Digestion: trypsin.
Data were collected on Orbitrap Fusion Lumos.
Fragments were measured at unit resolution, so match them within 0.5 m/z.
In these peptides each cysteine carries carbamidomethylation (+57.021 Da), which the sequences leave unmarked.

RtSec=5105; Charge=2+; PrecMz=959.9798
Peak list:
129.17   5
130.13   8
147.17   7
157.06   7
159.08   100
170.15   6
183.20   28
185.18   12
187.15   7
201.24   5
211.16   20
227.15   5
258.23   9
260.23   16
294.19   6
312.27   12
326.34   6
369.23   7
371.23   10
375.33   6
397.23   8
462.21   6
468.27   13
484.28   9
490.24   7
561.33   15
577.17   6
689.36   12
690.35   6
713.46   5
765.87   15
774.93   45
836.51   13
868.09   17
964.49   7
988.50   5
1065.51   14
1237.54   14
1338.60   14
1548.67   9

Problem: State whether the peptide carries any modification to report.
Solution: No modifications to list.

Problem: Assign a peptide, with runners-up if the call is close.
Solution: IAWPLTGDTQFQADDLK, probability 99%

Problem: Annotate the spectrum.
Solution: 159.08 (imm. W), 774.93 (y14^2), 868.09 (y15^2), 260.23 (y2), 765.87 (y14-H2O^2), 561.33 (y5), 1338.60 (y12), 1237.54 (y11), 1065.51 (y9), 468.27 (b4), 836.51 (y7), 689.36 (y6), 185.18 (b2), 371.23 (b3), 1548.67 (y14), 130.13 (y1-NH3), 490.24 (y4), 147.17 (y1), 964.49 (y8), 157.06 (a2), 375.33 (y3), 690.35 (y6 isotope), 129.17 (y1-H2O)

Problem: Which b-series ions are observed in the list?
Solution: b2, b3 and b4.

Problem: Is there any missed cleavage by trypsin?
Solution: There are none.

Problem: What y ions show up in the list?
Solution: y1, y2, y3, y4, y5, y6, y7, y8, y9, y11, y12, y14 and y15.